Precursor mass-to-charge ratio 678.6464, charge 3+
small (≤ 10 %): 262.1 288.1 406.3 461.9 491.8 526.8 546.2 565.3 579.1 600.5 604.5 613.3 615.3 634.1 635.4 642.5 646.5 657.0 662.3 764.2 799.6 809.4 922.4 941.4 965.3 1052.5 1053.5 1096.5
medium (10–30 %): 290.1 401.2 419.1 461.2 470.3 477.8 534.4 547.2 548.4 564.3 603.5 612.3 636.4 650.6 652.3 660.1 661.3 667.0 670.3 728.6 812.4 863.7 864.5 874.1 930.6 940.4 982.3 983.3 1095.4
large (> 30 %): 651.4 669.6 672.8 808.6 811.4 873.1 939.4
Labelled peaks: 873.1 y14++, 811.4 y6, 808.6 y13++, 651.4 y5, 939.4 y7, 672.8 precursor-H2O+++, 728.6 y12++, 940.4 y7 isotope, 812.4 y6 isotope, 612.3 b10++, 564.3 y4, 982.3 b8, 1095.4 b9, 290.1 b2, 401.2 y3, 652.3 y5 isotope, 419.1 b3, 470.3 y7++, 983.3 b8 isotope, 930.6 b15++, 526.8 y8++, 579.1 b4, 1096.5 b9 isotope, 491.8 b8++, 565.3 y4 isotope, 600.5 y9++, 965.3 b8-NH3, 1052.5 y8, 406.3 y6++, 288.1 y2, 262.1 a2, 764.2 b6
Hits: {"C[+57.0215]EEC[+57.0215]GKAFIQC[+57.0215]SYLIR": "confident"}
Modified residues: carbamidomethylation on C1, carbamidomethylation on C4 and carbamidomethylation on C11
Mass error: +0.2 ppm
Bonds covered: 13 of 15
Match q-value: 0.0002
Observed mass: 2032.917 Da
Residues the ladder does not order: C1-E2, G5-K6

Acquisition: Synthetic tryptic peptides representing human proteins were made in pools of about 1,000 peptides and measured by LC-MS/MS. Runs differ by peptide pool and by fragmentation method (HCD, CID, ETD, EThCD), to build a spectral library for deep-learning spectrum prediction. Sample details: run type: standard; material: synthetic tryptic peptide pool. The mass spectrometer used was Orbitrap Fusion ETD, with CID as the fragmentation method. Low-resolution MS/MS; allow 0.5 m/z on fragment masses. No biological sample was used; the peptides were synthesised.